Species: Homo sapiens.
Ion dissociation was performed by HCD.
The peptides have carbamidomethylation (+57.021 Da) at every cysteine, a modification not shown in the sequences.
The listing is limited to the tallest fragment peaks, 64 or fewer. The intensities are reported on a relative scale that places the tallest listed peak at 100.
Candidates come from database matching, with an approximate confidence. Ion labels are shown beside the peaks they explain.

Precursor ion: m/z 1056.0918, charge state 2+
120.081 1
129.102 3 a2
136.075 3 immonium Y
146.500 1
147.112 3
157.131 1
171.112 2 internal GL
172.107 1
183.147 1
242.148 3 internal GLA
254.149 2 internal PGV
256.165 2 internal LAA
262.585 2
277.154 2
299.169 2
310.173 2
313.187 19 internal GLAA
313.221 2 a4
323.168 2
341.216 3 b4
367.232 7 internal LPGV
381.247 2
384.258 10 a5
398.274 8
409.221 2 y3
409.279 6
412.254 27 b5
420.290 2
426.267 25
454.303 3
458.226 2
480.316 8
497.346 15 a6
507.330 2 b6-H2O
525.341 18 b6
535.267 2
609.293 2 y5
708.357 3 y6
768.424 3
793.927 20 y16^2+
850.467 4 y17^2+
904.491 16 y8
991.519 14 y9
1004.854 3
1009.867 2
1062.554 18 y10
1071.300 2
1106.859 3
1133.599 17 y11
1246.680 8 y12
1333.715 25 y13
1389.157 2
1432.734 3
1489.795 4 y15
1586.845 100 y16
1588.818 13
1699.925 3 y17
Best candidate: VGLAALPGVSLAASPVVAEYAR
Certainty: very strong
Mods: none
Calculated mass: 2110.1786 Da
Error: -4.5 ppm
Intensity explained: 76%
Bond coverage: 13 of 21
Protein: Lck-interacting transmembrane adapter 1 (LIME1, Q9H400)
Residues: 148-169
Precursor neutral mass: 2110.169 Da